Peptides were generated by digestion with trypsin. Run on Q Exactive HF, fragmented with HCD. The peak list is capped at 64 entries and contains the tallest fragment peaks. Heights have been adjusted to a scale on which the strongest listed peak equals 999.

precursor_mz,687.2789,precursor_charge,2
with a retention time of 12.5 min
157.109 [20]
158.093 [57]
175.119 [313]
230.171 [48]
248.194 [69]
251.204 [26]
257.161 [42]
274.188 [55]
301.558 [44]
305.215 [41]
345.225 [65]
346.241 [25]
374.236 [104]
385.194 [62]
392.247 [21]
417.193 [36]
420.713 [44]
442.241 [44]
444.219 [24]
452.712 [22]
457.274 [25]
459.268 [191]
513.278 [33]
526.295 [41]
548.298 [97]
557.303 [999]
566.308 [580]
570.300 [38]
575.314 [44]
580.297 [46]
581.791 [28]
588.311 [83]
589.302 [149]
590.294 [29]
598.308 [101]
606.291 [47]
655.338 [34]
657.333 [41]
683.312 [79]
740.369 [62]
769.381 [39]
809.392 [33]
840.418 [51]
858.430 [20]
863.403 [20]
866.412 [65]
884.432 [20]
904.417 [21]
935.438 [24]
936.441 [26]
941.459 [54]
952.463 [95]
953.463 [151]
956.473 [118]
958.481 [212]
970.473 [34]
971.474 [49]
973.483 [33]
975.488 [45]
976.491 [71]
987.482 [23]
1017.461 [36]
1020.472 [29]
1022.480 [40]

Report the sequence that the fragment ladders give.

The precursor appears at m/z 687.2789 with charge 2+; its neutral mass is 1372.543 Da.

Beginning at water plus a proton (19.018), read the y ions from the C-terminus:
y1 175.119: +156.101 = R
y2 274.188: +99.069 = V
y3 345.225: +71.037 = A
y4 459.268: +114.043 = N
y5 588.311: +129.043 = E
Step from the final y ion to the whole peptide (MH+): 785.24 = residues left unassigned

Partial sequence: <gap 785.24>ENAVR.

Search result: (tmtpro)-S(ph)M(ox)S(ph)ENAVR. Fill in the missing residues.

Gap 785.24 -> (tmtpro)-S(ph)M(ox)S(ph) (785.239)
Its calculated mass is 1372.542 Da, and the precursor gives 1372.543.

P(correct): 99%
Annotation:
  175.119 y1
  274.188 y2
  345.225 y3
  459.268 y4
  588.311 y5
  157.109 y1-H2O
  158.093 y1-NH3
  257.161 y2-NH3
  442.241 y4-NH3
  570.300 y5-H2O
  657.333 y6-H3PO4
  444.219 a1
  305.215 whole tag